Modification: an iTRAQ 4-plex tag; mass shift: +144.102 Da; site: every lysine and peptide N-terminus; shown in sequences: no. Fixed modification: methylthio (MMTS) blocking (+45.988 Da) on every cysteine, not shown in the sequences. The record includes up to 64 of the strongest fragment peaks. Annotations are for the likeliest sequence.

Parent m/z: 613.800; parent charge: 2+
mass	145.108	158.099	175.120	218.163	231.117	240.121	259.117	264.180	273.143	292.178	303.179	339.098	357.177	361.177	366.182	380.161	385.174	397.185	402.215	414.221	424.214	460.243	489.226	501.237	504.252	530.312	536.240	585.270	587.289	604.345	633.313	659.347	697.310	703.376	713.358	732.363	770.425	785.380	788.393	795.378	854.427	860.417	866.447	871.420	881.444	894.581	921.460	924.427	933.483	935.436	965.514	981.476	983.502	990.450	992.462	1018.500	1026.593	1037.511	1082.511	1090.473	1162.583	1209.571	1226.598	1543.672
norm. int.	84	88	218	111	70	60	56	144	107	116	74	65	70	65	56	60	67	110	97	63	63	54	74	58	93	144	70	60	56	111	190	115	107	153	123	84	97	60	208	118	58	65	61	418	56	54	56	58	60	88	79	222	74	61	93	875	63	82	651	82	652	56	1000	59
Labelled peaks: 175.120 [y1], 303.179 [y2], 659.347 [y5], 788.393 [y6], 935.436 [y7], 292.178 [b1], 924.427 [b6], 264.180 [a1], 1226.598 [precursor]
Interpretation: FM(ox)EEVQQR
ID confidence: 0.90
PTMs: oxidation on M2
Molecular formula: C49[13C]3H83N14[15N]O17S
Intensity explained: 23%
Cleavages seen: 5 of 7
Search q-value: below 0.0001
From protein: Sulfite reductase [NADPH] hemoprotein beta-component (cysI, B5EQW2)
Location: 311-318
Precursor neutral mass: 1225.585 Da
Order not shown by the fragments: E4-Q6

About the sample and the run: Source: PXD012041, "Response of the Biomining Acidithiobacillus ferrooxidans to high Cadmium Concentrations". Species of origin: Acidithiobacillus ferrooxidans ATCC 53993. The sample: strain: ATCC 53993; material: cells; itraq mix: control (114), adapted to 100 mM CdSO4 (115), 60 min shock in 75 mM CdSO4 (116). The protein sample was treated with trypsin for digestion. Mass spectrometer: TripleTOF 5600.